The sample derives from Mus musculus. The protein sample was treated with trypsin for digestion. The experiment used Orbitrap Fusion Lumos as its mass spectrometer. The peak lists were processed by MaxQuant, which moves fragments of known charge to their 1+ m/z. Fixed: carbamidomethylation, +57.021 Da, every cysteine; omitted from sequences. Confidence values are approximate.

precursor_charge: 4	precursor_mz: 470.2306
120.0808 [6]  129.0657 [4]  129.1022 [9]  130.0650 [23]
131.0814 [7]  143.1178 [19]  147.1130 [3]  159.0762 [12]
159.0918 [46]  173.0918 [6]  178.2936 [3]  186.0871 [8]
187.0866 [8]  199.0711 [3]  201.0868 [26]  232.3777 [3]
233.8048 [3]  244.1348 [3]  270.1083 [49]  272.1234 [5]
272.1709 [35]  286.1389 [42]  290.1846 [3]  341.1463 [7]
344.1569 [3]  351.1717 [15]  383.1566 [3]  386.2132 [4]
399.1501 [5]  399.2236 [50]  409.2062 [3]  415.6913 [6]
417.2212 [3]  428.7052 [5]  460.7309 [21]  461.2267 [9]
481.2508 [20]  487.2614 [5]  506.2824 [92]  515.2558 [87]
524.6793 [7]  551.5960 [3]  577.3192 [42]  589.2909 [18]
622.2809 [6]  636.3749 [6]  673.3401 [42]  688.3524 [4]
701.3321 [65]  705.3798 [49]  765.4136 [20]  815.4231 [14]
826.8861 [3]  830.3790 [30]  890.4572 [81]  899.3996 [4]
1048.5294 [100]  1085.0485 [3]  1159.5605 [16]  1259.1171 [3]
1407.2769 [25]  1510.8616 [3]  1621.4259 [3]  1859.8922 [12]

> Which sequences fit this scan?
1) TRQEWESAGQQAPHPR | 99%

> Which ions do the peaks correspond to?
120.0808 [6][?]  129.0657 [4][internal AG]  129.1022 [9][?]  130.0650 [23][?]
131.0814 [7][internal SA-CO]  143.1178 [19][?]  147.1130 [3][?]  159.0762 [12][internal SA]
159.0918 [46][immonium W]  173.0918 [6][?]  178.2936 [3][?]  186.0871 [8][internal GQ]
187.0866 [8][?]  199.0711 [3][?]  201.0868 [26][?]  232.3777 [3][?]
233.8048 [3][?]  244.1348 [3][?]  270.1083 [49][?]  272.1234 [5][?]
272.1709 [35][y2]  286.1389 [42][?]  290.1846 [3][?]  341.1463 [7][?]
344.1569 [3][internal SAGQ]  351.1717 [15][b5^2]  383.1566 [3][?]  386.2132 [4][b3]
399.1501 [5][?]  399.2236 [50][?]  409.2062 [3][?]  415.6913 [6][b6^2]
417.2212 [3][y7^2]  428.7052 [5][?]  460.7309 [21][?]  461.2267 [9][?]
481.2508 [20][y9^2]  487.2614 [5][a4]  506.2824 [92][y4]  515.2558 [87][b4]
524.6793 [7][?]  551.5960 [3][?]  577.3192 [42][y5]  589.2909 [18][y11^2]
622.2809 [6][?]  636.3749 [6][?]  673.3401 [42][a5]  688.3524 [4][y6-NH3]
701.3321 [65][b5]  705.3798 [49][y6]  765.4136 [20][?]  815.4231 [14][?]
826.8861 [3][?]  830.3790 [30][b6]  890.4572 [81][y8]  899.3996 [4][b7-H2O]
1048.5294 [100][y10]  1085.0485 [3][?]  1159.5605 [16][y11-H2O]  1259.1171 [3][?]
1407.2769 [25][?]  1510.8616 [3][?]  1621.4259 [3][?]  1859.8922 [12][?]

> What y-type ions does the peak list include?
y2, y4, y5, y6, y7, y8, y9, y10 and y11.

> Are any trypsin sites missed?
Total missed: 1 (after R2).

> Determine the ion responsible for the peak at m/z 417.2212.
The peak at m/z 417.2212 is the ion y7^2, which here means the last 7 residues (QQAPHPR), charge 2+.

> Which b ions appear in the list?
b3, b4, b5 and b6.